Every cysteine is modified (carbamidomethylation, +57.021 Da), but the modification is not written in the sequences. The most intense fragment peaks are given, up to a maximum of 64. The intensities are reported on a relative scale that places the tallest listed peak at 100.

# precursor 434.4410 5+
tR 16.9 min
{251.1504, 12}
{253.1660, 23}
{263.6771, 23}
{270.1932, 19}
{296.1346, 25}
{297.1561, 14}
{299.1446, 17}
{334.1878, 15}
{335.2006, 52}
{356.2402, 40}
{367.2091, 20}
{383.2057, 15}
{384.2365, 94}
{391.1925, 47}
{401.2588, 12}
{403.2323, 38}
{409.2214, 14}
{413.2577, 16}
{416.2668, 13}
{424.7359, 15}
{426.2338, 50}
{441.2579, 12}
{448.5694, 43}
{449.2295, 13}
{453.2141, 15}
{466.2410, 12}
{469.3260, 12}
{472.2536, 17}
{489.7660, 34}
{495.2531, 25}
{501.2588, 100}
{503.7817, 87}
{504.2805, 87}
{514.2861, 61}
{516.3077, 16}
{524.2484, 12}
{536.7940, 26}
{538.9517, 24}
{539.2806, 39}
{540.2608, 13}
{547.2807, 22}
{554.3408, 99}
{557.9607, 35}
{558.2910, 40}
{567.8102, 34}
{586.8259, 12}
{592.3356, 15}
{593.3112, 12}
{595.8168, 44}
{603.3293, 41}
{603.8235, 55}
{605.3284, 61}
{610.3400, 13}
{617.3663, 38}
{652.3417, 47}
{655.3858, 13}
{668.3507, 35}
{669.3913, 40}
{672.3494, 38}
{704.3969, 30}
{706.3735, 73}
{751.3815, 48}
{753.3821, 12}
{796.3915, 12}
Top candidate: IRNIGISAHIDSGKTTLSER [very high, 99%]
Modifications: none; Chemical formula: C91H158N30O31; Monoisotopic mass: 2167.1709 Da; Mass error: -1.1 ppm; Intensity explained: 53%; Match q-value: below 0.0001; Organism: Myxococcus xanthus; Precursor neutral mass: 2167.169 Da; Order not fixed by the main ion series: I1-R2, S12-K14, S18-R20
Assignments: 391.19: y3+; 504.28: y4+; 605.33: y5+; 706.37: y6+; 489.77: y9++; 547.28: y10++; 603.82: y11++; 672.35: y12++; 448.57: y12+++; 472.25: y13+++; 751.38: y14++; 501.26: y14+++; 538.95: y15+++; 557.96: y16+++; 270.19: b2+; 384.24: b3+; 554.34: b5+; 413.26: b8++; 409.22: y7-NH3++; 253.17: b2-NH3+; 367.21: b3-NH3+; 586.83: b11-H2O++; 356.24: a3+; 251.15: internal HI; 296.13: internal SAH; 441.26: internal RNIG; 558.29: y16+++ isotope

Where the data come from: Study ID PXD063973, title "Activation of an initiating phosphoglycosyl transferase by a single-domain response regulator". The sample comes from Myxococcus xanthus DK 1622. Conditions of this sample: strain: DK1622 background; material: cells. Proteolytic enzyme: trypsin. Spectra from Orbitrap Exploris 480, fragmentation method HCD.